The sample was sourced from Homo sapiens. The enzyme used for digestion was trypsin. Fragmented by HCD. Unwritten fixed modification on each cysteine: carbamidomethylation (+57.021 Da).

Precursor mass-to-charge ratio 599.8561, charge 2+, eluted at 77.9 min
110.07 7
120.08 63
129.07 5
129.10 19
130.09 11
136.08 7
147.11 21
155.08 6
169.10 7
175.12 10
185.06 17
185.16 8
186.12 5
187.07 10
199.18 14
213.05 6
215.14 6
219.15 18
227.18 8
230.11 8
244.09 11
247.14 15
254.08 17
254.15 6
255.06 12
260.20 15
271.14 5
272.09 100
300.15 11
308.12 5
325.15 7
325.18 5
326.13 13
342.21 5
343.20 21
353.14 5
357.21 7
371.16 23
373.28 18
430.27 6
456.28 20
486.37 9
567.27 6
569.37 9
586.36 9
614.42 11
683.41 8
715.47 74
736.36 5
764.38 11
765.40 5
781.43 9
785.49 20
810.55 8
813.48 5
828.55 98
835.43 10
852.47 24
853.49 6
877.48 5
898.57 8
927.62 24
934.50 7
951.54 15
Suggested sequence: [+42.0106]-DNVLTQIILK (confidence 0.99)
Elemental formula: C54H95N13O17 | Calculated mass: 1197.6969 Da | Precursor mass error: +0.6 ppm | Explained intensity: 58% | Backbone bonds with an ion: 8 of 9 | Protein: Kynurenine formamidase (AFMID, Q63HM1) | Precursor neutral mass: 1197.698 Da | Residues the ladder does not order: D1-N2
Labelled peaks: 147.11 y1 | 260.20 y2 | 373.28 y3 | 486.37 y4 | 614.42 y5 | 715.47 y6 | 828.55 y7 | 927.62 y8 | 272.09 b2 | 371.16 b3 | 129.10 y1-H2O | 130.09 y1-NH3 | 810.55 y7-H2O | 254.08 b2-H2O | 255.06 b2-NH3 | 353.14 b3-H2O | 567.27 b5-H2O | 244.09 a2 | 199.18 int. II-CO | 215.14 int. LT | 227.18 int. II | 230.11 int. TQ | 325.18 int. LTQ-H2O | 343.20 int. LTQ | 456.28 int. LTQI